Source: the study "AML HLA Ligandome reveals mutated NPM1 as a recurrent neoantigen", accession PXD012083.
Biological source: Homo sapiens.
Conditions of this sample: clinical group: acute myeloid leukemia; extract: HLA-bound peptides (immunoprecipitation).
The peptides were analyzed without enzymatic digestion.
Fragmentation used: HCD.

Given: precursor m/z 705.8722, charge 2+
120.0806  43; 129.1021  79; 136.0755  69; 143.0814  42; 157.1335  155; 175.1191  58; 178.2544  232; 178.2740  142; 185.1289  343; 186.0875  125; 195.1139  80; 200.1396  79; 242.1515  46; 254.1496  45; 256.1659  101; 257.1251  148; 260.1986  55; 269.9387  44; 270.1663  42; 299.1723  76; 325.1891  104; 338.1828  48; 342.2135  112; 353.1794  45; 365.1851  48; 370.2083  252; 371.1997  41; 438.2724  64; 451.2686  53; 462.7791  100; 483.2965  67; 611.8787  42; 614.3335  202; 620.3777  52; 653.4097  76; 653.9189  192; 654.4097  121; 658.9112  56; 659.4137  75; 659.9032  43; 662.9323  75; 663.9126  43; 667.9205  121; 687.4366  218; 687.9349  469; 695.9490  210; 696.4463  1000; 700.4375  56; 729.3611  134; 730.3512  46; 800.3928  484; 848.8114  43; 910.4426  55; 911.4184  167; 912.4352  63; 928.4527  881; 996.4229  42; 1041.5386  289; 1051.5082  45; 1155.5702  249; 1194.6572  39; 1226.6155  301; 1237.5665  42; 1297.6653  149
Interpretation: IAANIQADYLYR
Confidence: high
Calculated monoisotopic mass: 1409.7303 Da
Error: -0.3 ppm
Matched intensity: 52%
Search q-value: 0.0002
Taxon: Homo sapiens
Residues whose order the peaks leave open: none
Interpreted peaks:
* 136.0755 = Imm-Y
* 143.0814 = int. AA
* 157.1335 = a2
* 175.1191 = y1
* 185.1289 = b2
* 186.0875 = int. AN
* 242.1515 = int. IQ
* 256.1659 = b3
* 257.1251 = int. AAN
* 299.1723 = int. ANI
* 338.1828 = y2
* 342.2135 = a4
* 353.1794 = b4-NH3
* 370.2083 = b4
* 451.2686 = y3
* 483.2965 = b5
* 614.3335 = y4
* 729.3611 = y5
* 800.3928 = y6
* 910.4426 = y7-H2O
* 911.4184 = y7-NH3
* 928.4527 = y7
* 1041.5386 = y8
* 1155.5702 = y9
* 1226.6155 = y10
* 1297.6653 = y11